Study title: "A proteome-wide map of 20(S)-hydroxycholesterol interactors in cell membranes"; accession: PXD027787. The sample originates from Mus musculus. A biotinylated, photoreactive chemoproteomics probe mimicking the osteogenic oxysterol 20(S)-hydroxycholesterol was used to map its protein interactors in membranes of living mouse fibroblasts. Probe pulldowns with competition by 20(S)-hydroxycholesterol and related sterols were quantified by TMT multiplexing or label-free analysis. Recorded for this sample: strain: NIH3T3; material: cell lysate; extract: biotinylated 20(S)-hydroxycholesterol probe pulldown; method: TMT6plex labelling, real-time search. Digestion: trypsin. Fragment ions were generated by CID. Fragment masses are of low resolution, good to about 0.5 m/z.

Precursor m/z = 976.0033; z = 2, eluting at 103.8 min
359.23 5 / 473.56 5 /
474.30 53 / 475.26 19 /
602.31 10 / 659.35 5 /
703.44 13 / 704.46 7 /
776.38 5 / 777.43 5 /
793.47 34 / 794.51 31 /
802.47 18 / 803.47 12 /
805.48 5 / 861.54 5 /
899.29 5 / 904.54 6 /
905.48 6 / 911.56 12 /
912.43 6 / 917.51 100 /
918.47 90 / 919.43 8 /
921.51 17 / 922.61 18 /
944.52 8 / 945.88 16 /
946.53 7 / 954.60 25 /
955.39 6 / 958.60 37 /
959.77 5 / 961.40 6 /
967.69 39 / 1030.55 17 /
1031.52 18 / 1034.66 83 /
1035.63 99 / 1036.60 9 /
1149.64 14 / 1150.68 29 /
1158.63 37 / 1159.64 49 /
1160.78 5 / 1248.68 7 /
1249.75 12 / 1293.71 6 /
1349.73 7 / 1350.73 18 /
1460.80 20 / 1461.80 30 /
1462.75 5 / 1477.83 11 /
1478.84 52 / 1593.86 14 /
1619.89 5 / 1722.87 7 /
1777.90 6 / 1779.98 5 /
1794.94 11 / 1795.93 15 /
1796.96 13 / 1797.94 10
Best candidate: (tmt)-EDQTVDIQPSYLTGR [0.99]
Molecular formula: C81[13C]4H136N21[15N]O30; Theoretical neutral mass: 1949.9897 Da; Error: +1.2 ppm; Matched intensity: 39%; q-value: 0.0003; Protein: Ferric-chelate reductase 1 (FRRS1, Q8K385); Location: 264-278; Taxon: Mus musculus; Observed mass: 1949.992 Da; Residues whose order the peaks leave open: P9-R15
Peak assignments:
| m/z | ion |
|---|---|
| 917.51 | b6 |
| 1034.66 | y9 |
| 474.30 | b2 |
| 1158.63 | b8 |
| 793.47 | y7 |
| 1460.80 | y13-17 |
| 475.26 | b2 13C |
| 802.47 | b5 |
| 1030.55 | b7 |
| 921.51 | y8 |
| 1149.64 | y10 |
| 703.44 | b4 |
| 803.47 | b5 13C |
| 1477.83 | y13 |
| 602.31 | b3 |
| 1248.68 | y11 |
| 1349.73 | y12 |
| 704.46 | b4 13C |
| 904.54 | y8-17 |
| 776.38 | y7-17 |
| 359.23 | b1 |